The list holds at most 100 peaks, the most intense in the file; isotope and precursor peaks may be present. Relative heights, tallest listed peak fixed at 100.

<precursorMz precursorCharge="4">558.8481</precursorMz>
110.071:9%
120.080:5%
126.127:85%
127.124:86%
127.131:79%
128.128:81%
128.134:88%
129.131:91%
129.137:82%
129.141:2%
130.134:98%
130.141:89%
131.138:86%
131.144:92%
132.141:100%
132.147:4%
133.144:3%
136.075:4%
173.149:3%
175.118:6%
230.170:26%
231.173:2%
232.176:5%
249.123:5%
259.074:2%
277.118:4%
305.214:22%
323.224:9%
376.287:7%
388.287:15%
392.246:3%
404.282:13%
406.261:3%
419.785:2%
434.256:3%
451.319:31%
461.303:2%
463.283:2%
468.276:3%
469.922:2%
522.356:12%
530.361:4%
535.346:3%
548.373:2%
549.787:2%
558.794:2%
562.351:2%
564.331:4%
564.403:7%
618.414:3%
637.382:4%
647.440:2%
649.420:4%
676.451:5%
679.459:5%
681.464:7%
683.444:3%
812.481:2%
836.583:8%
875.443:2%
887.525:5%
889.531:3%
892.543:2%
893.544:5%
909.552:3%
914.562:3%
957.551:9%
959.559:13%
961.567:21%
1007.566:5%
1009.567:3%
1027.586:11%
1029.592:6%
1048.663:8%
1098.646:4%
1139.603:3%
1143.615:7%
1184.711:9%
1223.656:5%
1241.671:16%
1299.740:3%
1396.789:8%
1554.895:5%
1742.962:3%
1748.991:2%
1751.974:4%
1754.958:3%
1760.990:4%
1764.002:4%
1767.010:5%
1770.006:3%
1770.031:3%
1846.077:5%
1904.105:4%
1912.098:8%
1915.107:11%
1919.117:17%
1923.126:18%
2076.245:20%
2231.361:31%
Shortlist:
#1 (+304.21)-VK(+304.21)PN(+0.98)DK(+304.21)DAK(+304.21) [99%]
Modifications: a TMTpro tag on the N-terminus, a TMTpro tag on K2, deamidation on N4, a TMTpro tag on K6 and a TMTpro tag on K9; Molecular formula: C75[13C]28H174N16[15N]8O28; Monoisotopic mass: 2231.3632 Da; Explained intensity: 73%; Source protein: Serine/threonine-protein phosphatase 5 (Ppp5c, Q60676); Organism: Mus musculus; Precursor neutral mass: 2231.363 Da; Stretches of unproven order: none
Fragment matches:
ion	m/z
tag reporter	126.127
tag reporter	127.124
tag reporter	127.131
tag reporter	128.128
tag reporter	128.134
tag reporter	129.131
tag reporter	129.137
tag reporter	129.141
tag reporter	130.134
tag reporter	130.141
tag reporter	131.138
tag reporter	131.144
tag reporter	132.141
tag reporter	132.147
tag reporter	133.144
tag ion	305.214
a1	376.287
b1	404.282
y1	451.319
y2	522.356
y4 2+	535.346
y3	637.382
b2	836.583
b4	1048.663
y5	1184.711
y6	1299.740
y7	1396.789

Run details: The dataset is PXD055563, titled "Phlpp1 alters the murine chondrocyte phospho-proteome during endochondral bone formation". The sample material stems from Mus musculus. The protease used was trypsin. Data acquired on Orbitrap Fusion Lumos.